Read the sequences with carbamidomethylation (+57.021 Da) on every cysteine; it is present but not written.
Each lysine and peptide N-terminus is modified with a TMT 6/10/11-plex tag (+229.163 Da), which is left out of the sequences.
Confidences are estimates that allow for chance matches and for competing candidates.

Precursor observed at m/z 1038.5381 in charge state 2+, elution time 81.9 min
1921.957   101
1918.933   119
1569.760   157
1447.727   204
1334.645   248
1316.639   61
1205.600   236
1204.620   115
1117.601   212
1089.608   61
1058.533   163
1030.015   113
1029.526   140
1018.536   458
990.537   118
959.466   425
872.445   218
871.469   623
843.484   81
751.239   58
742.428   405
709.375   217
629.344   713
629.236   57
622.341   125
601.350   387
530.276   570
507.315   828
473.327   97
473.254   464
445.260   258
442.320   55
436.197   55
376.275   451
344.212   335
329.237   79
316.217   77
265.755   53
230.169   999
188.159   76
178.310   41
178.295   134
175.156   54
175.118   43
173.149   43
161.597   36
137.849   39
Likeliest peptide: NEGVIEFVSYSDMK
Confidence: 99%
Mods: only the fixed ones | Precursor mass error: -1.7 ppm | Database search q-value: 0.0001 | Observed mass: 2075.062 Da | Order not fixed by the main ion series: none
Peak labels: 376.275 [y1]; 507.315 [y2]; 622.341 [y3]; 709.375 [y4]; 872.445 [y5]; 959.466 [y6]; 1058.533 [y7]; 1205.600 [y8]; 1334.645 [y9]; 1447.727 [y10]; 344.212 [b1]; 473.254 [b2]; 530.276 [b3]; 629.344 [b4]; 742.428 [b5]; 871.469 [b6]; 1018.536 [b7]; 1117.601 [b8]; 1569.760 [b12]; 1316.639 [y9-H2O]; 316.217 [a1]; 445.260 [a2]; 601.350 [a4]; 990.537 [a7]; 1089.608 [a8]; 1029.526 [prec-H2O++]; 1030.015 [prec-NH3++]; 230.169 [tag ion]

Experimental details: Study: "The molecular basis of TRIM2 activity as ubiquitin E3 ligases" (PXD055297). The study's record names Homo sapiens and Mus musculus. Conditions of this sample: method: TMT isobaric labelling, high pH reversed-phase fractionation, nanoLC-MS/MS DDA; fraction: fraction 11. Proteins were subjected to digestion with trypsin. MS/MS fragmentation: HCD.